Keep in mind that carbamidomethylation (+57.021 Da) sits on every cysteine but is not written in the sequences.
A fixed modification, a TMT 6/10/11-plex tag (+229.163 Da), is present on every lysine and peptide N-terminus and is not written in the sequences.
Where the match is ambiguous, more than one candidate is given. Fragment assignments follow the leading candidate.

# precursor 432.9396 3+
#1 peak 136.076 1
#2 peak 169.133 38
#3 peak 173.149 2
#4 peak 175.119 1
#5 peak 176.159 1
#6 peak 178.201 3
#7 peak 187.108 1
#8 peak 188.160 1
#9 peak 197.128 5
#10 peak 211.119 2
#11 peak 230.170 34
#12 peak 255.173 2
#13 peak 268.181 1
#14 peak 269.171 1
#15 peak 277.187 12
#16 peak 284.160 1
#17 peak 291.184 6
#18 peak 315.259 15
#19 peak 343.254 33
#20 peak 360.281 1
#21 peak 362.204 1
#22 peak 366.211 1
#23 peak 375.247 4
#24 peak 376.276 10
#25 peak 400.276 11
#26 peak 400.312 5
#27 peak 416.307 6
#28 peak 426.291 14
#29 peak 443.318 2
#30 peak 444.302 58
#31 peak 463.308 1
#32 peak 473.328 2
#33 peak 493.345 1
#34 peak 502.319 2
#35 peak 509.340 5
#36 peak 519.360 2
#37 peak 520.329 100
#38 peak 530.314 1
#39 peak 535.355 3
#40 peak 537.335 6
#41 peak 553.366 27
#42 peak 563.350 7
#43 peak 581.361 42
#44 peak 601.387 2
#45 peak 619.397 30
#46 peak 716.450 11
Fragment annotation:
169.133: int(PV-CO)
187.108: int(VS)
197.128: int(PV)
230.170: cleaved tag
284.160: int(PVS)
291.184: b3++
315.259: a1
343.254: b1
376.276: y1
416.307: a2
426.291: b2-H2O
444.302: b2
502.319: y3-H2O
520.329: y3
553.366: a3
563.350: b3-H2O
581.361: b3
601.387: y4-H2O
619.397: y4
716.450: y5
Potential peptides: {"ITHPVSGK": "98%"}
Elemental formula: C53[13C]8H103N13[15N]2O15 | Theoretical neutral mass: 1295.7967 Da | Precursor error: +0.2 ppm | Share of listed intensity explained: 85% | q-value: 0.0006 | From protein: ADP-ribose pyrophosphatase, mitochondrial (Nudt9, Q8BVU5) | Residues: 187-194

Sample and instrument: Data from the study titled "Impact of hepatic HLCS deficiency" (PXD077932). Sample source (organism): Mus musculus. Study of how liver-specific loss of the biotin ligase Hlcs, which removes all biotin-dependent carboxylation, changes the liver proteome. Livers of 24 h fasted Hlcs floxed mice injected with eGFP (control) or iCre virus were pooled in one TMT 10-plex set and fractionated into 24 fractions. Recorded for this sample: run type: fraction series; material: liver; genotype: Hlcs floxed; time: 24 h fasted; tmt mix: eGFP-injected control and iCre-injected Hlcs liver knockout; fraction: 9. Protein digestion was performed with trypsin. Run on Orbitrap Fusion Lumos, fragmented with HCD.